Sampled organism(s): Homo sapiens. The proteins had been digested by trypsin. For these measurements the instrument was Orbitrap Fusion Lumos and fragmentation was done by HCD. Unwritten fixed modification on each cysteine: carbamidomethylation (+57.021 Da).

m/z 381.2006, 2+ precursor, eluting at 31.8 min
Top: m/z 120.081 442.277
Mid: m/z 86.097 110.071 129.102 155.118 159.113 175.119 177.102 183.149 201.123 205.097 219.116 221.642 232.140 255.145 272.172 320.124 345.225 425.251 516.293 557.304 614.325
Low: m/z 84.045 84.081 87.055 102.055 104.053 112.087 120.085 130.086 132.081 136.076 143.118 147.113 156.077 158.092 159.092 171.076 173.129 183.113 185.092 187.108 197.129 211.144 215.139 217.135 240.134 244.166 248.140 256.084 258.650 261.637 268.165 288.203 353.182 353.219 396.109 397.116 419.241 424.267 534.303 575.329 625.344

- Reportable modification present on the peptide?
  No, nothing to report.

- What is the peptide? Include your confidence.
  FGDPLGR
Probability: 0.99

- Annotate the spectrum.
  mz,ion
120.081,Imm-F
442.277,y4
614.325,y6
86.097,Imm-L/I
205.097,b2
175.119,y1
345.225,y3
177.102,a2
221.642,y4^2+
232.140,y2
557.304,y5
320.124,b3
183.149,int PL-CO
425.251,y4-NH3
424.267,y4-H2O
211.144,int PL
158.092,y1-NH3
112.087,Imm-R-NH3
268.165,int PLG